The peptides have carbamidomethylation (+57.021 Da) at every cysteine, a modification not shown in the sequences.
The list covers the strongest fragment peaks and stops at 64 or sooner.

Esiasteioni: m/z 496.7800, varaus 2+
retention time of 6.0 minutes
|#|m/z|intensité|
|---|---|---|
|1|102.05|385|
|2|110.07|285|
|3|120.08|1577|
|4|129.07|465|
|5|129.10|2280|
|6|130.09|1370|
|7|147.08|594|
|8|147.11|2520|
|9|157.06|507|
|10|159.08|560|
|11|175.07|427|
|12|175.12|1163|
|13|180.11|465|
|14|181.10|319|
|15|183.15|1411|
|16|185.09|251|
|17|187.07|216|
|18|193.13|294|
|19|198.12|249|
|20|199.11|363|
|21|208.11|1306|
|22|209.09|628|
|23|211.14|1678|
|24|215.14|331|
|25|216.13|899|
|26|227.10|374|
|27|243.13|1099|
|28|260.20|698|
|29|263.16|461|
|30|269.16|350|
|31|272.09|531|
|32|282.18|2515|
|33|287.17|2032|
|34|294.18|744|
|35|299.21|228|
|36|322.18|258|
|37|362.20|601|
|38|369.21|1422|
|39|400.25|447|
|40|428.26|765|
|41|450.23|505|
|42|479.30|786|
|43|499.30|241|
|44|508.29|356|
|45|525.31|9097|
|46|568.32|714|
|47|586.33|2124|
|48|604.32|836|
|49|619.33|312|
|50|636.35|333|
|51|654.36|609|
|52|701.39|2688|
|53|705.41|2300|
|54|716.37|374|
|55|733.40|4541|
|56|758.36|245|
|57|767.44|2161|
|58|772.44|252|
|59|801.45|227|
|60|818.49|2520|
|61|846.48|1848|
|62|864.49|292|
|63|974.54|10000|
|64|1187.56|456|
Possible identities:
1) QPLEPGPVR - 99%
PTMs: none
Calculated monoisotopic mass: 991.5451 Da
Mass error: +0.4 ppm
Cleavages seen: 6 of 8
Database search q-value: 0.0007
Order not shown by the fragments: G6-V8
Fragment matches: 102.05: E immonium, 175.12: y1, 198.12: a2, 208.11: b2-H2O, 209.09: b2-NH3, 263.16: y5^2, 322.18: b3-NH3, 428.26: y4, 450.23: b4-H2O, 508.29: y5-NH3, 525.31: y5, 636.35: y6-H2O, 654.36: y6, 767.44: y7, 846.48: y8-H2O, 864.49: y8

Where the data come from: Cleavage enzyme: trypsin. The measurements were made on Orbitrap Fusion Lumos.